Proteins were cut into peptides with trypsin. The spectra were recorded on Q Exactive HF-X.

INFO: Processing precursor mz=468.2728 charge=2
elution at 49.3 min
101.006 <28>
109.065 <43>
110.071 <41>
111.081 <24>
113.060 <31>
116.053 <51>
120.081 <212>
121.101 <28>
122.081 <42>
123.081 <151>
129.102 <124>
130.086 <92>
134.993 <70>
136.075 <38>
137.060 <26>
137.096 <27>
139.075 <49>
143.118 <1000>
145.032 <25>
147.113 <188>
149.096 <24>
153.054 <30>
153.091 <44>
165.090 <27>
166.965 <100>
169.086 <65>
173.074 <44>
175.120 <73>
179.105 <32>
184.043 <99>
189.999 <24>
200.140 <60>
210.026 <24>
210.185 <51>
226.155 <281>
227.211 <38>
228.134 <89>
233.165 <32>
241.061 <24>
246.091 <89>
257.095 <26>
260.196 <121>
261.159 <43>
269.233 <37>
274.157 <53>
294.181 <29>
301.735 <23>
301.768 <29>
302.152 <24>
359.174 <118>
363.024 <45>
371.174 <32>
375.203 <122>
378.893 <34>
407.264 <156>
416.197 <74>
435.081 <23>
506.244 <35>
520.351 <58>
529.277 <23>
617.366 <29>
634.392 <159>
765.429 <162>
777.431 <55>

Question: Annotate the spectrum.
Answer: [(120.081, "immonium F"), (129.102, "y1-H2O"), (130.086, "y1-NH3"), (143.118, "a1"), (147.113, "y1"), (200.140, "internal-NI-CO"), (228.134, "internal-NI"), (233.165, "internal-IF-CO"), (246.091, "internal-MN"), (260.196, "y2"), (261.159, "internal-IF"), (274.157, "a2"), (302.152, "b2"), (359.174, "internal-MNI"), (375.203, "internal-NIF"), (407.264, "y3"), (416.197, "b3"), (506.244, "internal-MNIF"), (520.351, "y4"), (529.277, "b4"), (617.366, "y5-NH3"), (634.392, "y5"), (765.429, "y6")]

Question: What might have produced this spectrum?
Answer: [Carbamidomethyl]-LMNIFLK, probable

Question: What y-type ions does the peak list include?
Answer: y1, y2, y3, y4, y5 and y6.

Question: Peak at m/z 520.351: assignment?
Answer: The ion y4 gives the peak at m/z 520.351; it corresponds to the last 4 residues (IFLK), charge 1+.